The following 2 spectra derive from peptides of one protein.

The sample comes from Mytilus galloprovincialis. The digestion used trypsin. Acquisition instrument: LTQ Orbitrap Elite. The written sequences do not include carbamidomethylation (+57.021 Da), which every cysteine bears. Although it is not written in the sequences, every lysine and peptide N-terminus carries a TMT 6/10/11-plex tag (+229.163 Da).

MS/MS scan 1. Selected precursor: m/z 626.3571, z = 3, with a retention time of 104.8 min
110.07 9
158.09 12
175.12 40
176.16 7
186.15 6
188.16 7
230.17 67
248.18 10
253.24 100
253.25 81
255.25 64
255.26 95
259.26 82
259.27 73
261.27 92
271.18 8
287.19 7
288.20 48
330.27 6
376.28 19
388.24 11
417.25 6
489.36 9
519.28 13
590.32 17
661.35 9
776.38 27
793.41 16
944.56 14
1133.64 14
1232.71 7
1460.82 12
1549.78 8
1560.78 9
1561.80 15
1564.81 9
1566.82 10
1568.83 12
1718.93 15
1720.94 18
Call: GTMAADKVVEEIR
Estimated confidence: almost certain
Explained peaks: 158.09: y1-17, 175.12: y1, 230.17: tag ion, 271.18: y2-17, 287.19: b1, 288.20: y2, 388.24: b2, 417.25: y3, 519.28: b3, 590.32: b4, 661.35: b5, 776.38: b6, 1133.64: b7, 1232.71: b8, 1460.82: b10

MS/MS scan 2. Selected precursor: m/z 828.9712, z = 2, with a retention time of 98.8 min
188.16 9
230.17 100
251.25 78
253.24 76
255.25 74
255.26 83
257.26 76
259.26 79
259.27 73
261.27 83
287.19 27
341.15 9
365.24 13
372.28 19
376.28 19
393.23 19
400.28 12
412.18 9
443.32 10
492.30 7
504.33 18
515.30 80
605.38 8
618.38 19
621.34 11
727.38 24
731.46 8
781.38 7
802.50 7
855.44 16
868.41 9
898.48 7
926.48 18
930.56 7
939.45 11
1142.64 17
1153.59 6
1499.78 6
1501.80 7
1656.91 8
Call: GIDPDQAINQK
Estimated confidence: almost certain
Explained peaks: 230.17: tag ion, 287.19: b1, 341.15: internal PDQ, 372.28: a2, 376.28: y1, 400.28: b2, 412.18: internal PDQA, 504.33: y2, 515.30: b3, 618.38: y3, 727.38: b5, 731.46: y4, 802.50: y5, 855.44: b6, 898.48: a7, 926.48: b7, 930.56: y6, 1142.64: y8
Looks chimeric with: YVECSALTQK [z=2] - 492.30: b2, 605.38: y3, 621.34: b3, 781.38: b4, 868.41: b5, 939.45: b6

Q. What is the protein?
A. Peroxisomal multifunctional enzyme type 2 (MGAL_10B024221, A0A8B6HP91).

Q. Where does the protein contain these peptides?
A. GTMAADKVVEEIR (48-60), GIDPDQAINQK (314-324).

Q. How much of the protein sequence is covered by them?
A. 24 of 602 residues, which is 4%.